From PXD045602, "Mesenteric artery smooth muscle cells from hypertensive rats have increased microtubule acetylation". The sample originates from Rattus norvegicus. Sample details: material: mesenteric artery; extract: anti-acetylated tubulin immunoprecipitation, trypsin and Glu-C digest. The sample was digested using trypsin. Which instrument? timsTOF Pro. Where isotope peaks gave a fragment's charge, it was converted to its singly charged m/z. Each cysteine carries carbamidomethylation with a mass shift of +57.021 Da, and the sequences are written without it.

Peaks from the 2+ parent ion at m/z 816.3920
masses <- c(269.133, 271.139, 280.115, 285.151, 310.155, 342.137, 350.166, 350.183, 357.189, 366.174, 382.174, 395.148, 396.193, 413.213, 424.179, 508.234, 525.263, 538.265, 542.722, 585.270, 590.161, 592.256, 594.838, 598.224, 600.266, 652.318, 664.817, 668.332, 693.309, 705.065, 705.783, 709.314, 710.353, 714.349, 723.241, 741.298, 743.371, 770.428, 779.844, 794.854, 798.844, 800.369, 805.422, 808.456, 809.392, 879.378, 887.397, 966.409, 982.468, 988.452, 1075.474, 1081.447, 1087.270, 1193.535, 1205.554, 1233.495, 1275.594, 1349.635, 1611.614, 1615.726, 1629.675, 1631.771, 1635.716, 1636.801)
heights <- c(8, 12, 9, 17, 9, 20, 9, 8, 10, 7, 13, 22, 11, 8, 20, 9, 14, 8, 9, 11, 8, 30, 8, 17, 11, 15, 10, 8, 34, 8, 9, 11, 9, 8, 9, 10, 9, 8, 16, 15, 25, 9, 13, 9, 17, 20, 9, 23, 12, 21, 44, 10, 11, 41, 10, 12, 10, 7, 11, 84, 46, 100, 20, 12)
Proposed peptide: WVASISTGGGNTYYR (80%); another sequence or form (20%)
Precursor neutral mass: 1630.769 Da
Peak labels: 887.40 y8, 988.45 y9, 1075.47 y10, 1275.59 y12, 357.19 b3, 585.27 y4-NH3, 664.82 y13-H2O 2+, 714.35 y14-H2O 2+, 1631.77 precursor